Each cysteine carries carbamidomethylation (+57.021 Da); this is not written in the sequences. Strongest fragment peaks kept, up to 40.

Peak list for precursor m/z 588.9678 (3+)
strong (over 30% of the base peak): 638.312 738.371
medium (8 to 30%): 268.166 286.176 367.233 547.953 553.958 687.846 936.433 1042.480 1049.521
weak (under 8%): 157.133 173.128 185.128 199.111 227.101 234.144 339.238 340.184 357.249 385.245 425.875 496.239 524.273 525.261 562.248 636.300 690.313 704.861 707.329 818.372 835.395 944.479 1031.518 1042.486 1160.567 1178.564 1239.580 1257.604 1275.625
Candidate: LATVDGDKVQLEDFSK
Assignment confidence: very likely
Modifications: none | Molecular formula: C77H125N19O28 | Theoretical neutral mass: 1763.8941 Da | Mass error: -7.1 ppm | Bonds covered: 6 of 15 | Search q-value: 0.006 | Protein match: EF-hand calcium binding domain 3 (Efcab3, A0A1D5RLM8) | Species: Mus musculus | Neutral mass: 1763.882 Da | Order not shown by the fragments: L1-A2, D5-Q10, L11-E12, D13-F14, S15-K16
Peaks accounted for:
ion	m/z
y6	738.371
b4-18	367.233
b3-18	268.166
b3	286.176
b2	185.128
a2	157.133
y2	234.144
b4	385.245
a4	357.249
y4	496.239

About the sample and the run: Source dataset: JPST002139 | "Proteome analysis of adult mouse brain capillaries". In terms of species, the sample is from Mus musculus. Conditions of this sample: time: adult. Cleaved with trypsin. Mass spectrometer: TripleTOF 5600.